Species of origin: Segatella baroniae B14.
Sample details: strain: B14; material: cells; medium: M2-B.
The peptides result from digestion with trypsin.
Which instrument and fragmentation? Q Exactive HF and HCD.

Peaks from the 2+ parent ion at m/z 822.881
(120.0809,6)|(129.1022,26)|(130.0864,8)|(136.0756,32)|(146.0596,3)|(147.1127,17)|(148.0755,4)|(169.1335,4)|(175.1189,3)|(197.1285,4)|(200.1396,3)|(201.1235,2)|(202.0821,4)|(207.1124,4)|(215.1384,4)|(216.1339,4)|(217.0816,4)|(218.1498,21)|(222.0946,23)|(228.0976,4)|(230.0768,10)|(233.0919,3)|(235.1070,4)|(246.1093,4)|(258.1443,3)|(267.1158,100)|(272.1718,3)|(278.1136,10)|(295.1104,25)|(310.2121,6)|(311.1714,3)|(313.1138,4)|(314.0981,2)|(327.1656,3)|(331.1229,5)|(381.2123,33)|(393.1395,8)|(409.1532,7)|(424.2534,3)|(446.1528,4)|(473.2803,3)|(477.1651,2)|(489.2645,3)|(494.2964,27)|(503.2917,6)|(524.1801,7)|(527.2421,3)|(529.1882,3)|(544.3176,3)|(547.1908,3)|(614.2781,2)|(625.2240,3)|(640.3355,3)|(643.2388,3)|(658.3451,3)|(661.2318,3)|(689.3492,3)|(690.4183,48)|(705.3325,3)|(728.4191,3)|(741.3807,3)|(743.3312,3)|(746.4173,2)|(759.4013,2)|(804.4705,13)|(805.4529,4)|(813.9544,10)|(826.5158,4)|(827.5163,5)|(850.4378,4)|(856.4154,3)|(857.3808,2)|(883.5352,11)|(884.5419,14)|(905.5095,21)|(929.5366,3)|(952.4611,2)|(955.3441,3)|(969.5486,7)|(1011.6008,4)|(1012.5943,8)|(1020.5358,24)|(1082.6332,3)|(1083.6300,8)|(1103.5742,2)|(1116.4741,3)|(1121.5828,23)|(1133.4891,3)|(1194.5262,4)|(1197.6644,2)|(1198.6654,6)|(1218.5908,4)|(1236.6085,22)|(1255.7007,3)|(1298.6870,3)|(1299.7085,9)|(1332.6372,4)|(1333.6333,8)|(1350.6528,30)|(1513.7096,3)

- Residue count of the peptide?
  14 amino acid residues.

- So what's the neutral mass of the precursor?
  It comes to 1643.747 Da, via (m/z − 1.00728) × 2.

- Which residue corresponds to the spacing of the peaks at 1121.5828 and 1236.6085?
  A difference of 115.0257 is observed; it matches aspartate (D), residue mass 115.0269.

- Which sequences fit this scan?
  MYNDTDTNPVLYAK
Assignment confidence: secure
Not ruled out: none close

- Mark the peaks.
  147.1127 y1, 218.1498 y2, 381.2123 y3, 494.2964 y4, 690.4183 y6, 905.5095 y8, 1020.5358 y9, 1121.5828 y10, 1236.6085 y11, 1350.6528 y12, 1513.7096 y13, 295.1104 b2, 409.1532 b3, 524.1801 b4, 625.2240 b5, 955.3441 b8, 129.1022 y1-H2O, 130.0864 y1-NH3, 200.1396 y2-H2O, 201.1235 y2-NH3, 1103.5742 y10-H2O, 1218.5908 y11-H2O, 1332.6372 y12-H2O, 1333.6333 y12-NH3, 267.1158 a2, 169.1335 int. PV-CO, 197.1285 int. PV, 202.0821 int. ND-CO, 207.1124 int. YA-CO, 217.0816 int. DT, 230.0768 int. ND, 235.1070 int. YA, 278.1136 int. YN, 310.2121 int. PVL, 311.1714 int. NPV, 313.1138 int. NDT-H2O, 331.1229 int. NDT, 393.1395 int. YND, 424.2534 int. NPVL, 446.1528 int. NDTD, 136.0756 imm. Y

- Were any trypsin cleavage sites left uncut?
  None.

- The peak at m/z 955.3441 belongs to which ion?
  At m/z 955.3441 the ion is b8, which denotes the first 8 residues (MYNDTDTN), charge 1+.

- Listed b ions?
  b2, b3, b4, b5 and b8.